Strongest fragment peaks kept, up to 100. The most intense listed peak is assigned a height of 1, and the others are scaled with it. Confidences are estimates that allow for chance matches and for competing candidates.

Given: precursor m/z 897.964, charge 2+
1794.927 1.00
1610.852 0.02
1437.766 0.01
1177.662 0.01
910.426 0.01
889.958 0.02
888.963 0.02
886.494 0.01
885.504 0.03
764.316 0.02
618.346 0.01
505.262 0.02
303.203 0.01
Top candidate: GQTASSSYKPAVLSN[Deamidated]GVK (confidence 85%)
Formula: C77H127N21O28 | Calculated mass: 1793.9159 Da | From protein: Elongation factor P (efp, B8H1A0) | Location: 143-160 | Taxon: Caulobacter vibrioides | Residues whose order the peaks leave open: G1-A4, S5-K9, P10-V12, S14-N15, G16-K18
Assignments: y3 303.20 | y5 505.26 | y6 618.35 | b8-H2O 764.32 | y9 885.50 | p-H2O++ 888.96 | b9 910.43 | y14 1437.77 | p 1794.93

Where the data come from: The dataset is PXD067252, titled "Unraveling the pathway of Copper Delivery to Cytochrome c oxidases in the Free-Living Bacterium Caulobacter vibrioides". Source species: Caulobacter vibrioides NA1000. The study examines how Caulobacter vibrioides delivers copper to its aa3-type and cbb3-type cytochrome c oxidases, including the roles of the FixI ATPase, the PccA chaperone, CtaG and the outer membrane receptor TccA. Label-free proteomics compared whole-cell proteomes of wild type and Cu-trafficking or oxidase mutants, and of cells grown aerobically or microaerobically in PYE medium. The sample: strain: NA1000; material: whole cells. Peptides were generated by digestion with trypsin. What were the spectra measured on? timsTOF Pro.